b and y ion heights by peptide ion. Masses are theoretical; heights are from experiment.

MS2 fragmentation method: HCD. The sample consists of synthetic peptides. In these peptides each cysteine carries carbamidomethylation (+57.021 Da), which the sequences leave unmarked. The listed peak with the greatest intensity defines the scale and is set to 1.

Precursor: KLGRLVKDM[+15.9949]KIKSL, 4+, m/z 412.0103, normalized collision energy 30
(132.102, 0.22) y1
(219.134, 0.23) y2
(242.186, 0.11) b2
(294.708, 0.03) y5(2+)
(334.234, 0.03) b6(2+)
(347.229, 0.09) y3
(368.225, 0.36) y6(2+)
(395.909, 0.02) b10(3+)
(398.282, 0.03) b7(2+)
(425.739, 0.01) y7(2+)
(433.604, 0.08) b11(3+)
(455.309, 0.04) b4
(455.795, 0.17) b8(2+)
(460.313, 0.13) y4
(468.618, 0.30) y12(3+)
(476.302, 0.06) b12(3+)
(489.786, 0.02) y8(2+)
(505.313, 0.03) b13(3+)
(506.313, 1.00) y13(3+)
(529.313, 0.13) b9(2+)
(588.408, 0.05) y5
(593.360, 0.05) b10(2+)
(595.862, 0.01) y10(2+)
(649.902, 0.12) b11(2+)
(667.461, 0.08) b6
(702.424, 0.13) y12(2+)

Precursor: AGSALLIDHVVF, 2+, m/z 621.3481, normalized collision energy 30
(129.066, 0.21) b2
(166.086, 0.92) y1
(216.098, 0.47) b3
(265.155, 0.35) y2
(287.135, 0.65) b4
(400.219, 0.63) b5
(439.740, 0.29) b9(2+)
(501.282, 0.19) y4
(513.303, 0.33) b6
(616.309, 0.21) y5
(729.393, 0.51) y6
(741.414, 0.06) b8
(842.477, 0.80) y7
(878.473, 0.56) b9
(955.561, 0.32) y8
(977.541, 1.00) b10
(1026.598, 0.10) y9
(1076.610, 0.41) b11
(1113.630, 0.06) y10

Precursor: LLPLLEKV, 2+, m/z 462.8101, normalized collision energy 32
(118.086, 0.05) y1
(227.175, 0.22) b2
(246.181, 0.21) y2
(324.228, 0.20) b3
(349.726, 1.00) y6(2+)
(375.224, 0.14) y3
(406.268, 0.02) y7(2+)
(488.308, 0.39) y4
(601.392, 0.26) y5
(698.445, 0.76) y6
(811.529, 0.02) y7

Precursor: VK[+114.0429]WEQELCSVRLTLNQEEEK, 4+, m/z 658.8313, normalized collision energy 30
(147.113, 0.06) y1
(276.155, 0.06) y2
(329.171, 0.01) b4(2+)
(342.214, 0.08) b2
(393.201, 0.06) b5(2+)
(405.198, 0.03) y3
(457.722, 0.07) b6(2+)
(514.264, 0.01) b7(2+)
(528.293, 0.05) b3
(534.241, 0.04) y4
(535.935, 0.04) y13(3+)
(573.630, 0.02) y14(3+)
(630.333, 0.03) y10(2+)
(657.336, 0.09) b4
(662.299, 0.03) y5
(679.867, 0.08) y11(2+)
(723.383, 0.41) y12(2+)
(776.342, 0.09) y6
(785.394, 0.10) b5
(786.390, 0.05) b18(3+)
(803.399, 1.00) y13(2+)
(845.083, 0.03) y19(3+)
(859.941, 0.34) y14(2+)
(872.446, 0.02) b13(2+)
(889.426, 0.03) y7
(914.437, 0.21) b6
(924.462, 0.17) y15(2+)
(988.491, 0.03) y16(2+)
(1027.521, 0.03) b7

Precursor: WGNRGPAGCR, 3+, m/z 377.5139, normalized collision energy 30
(175.119, 0.11) y1
(280.634, 0.02) y5(2+)
(387.195, 0.02) y7(2+)
(392.171, 0.07) y3
(444.217, 0.09) y8(2+)
(463.208, 0.07) y4
(472.728, 1.00) y9(2+)
(560.261, 0.06) y5
(617.282, 0.11) y6

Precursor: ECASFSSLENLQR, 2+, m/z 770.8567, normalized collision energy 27
(175.119, 0.11) y1
(290.081, 0.29) b2
(303.178, 0.13) y2
(361.118, 0.13) b3
(416.262, 0.07) y3
(448.150, 0.07) b4
(530.305, 0.22) y4
(547.285, 0.02) y9(2+)
(595.218, 0.01) b5
(659.347, 0.32) y5
(706.335, 0.04) y12(2+)
(772.431, 0.22) y6
(859.463, 0.53) y7
(946.495, 1.00) y8
(1093.564, 0.48) y9
(1180.596, 0.52) y10
(1238.536, 0.02) b11
(1251.633, 0.49) y11

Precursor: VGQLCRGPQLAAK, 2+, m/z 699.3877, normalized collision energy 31
(147.113, 0.88) y1
(157.097, 0.05) b2
(218.150, 1.00) y2
(285.156, 0.51) b3
(289.187, 0.76) y3
(398.240, 0.10) b4
(402.271, 0.31) y4
(498.756, 0.98) b9(2+)
(500.771, 0.08) y9(2+)
(555.298, 0.65) b10(2+)
(557.313, 0.15) y10(2+)
(558.270, 0.04) b5
(590.816, 0.52) b11(2+)
(621.343, 0.30) y11(2+)
(626.335, 0.28) b12(2+)
(627.382, 0.07) y6
(649.854, 0.56) y12(2+)
(684.404, 0.21) y7
(714.372, 0.23) b6
(771.393, 0.19) b7
(840.505, 0.11) y8
(868.446, 0.08) b8
(996.504, 0.53) b9
(1000.536, 0.26) y9
(1109.588, 0.52) b10
(1113.620, 0.25) y10
(1180.625, 0.76) b11
(1251.663, 0.65) b12

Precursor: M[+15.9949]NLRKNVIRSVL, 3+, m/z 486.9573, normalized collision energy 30
(132.102, 0.38) y1
(262.086, 0.15) b2
(330.187, 0.10) b5(2+)
(375.170, 0.05) b3
(387.208, 0.23) b6(2+)
(436.742, 0.17) b7(2+)
(474.303, 0.32) y4
(542.851, 0.39) y9(2+)
(587.388, 0.88) y5
(599.393, 1.00) y10(2+)
(614.851, 0.12) b10(2+)
(656.415, 0.80) y11(2+)
(659.366, 0.16) b5
(664.385, 0.38) b11(2+)
(773.409, 0.08) b6
(800.499, 0.22) y7

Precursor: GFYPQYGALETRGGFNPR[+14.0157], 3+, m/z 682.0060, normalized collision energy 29
(205.097, 0.06) b2
(368.160, 0.03) b3
(459.749, 0.07) y8(2+)
(524.270, 0.01) y9(2+)
(580.812, 0.03) y10(2+)
(616.331, 0.02) y11(2+)
(644.841, 0.18) y12(2+)
(661.342, 0.01) y6
(726.373, 0.36) y13(2+)
(790.402, 0.18) y14(2+)
(838.929, 1.00) y15(2+)
(920.460, 0.08) y16(2+)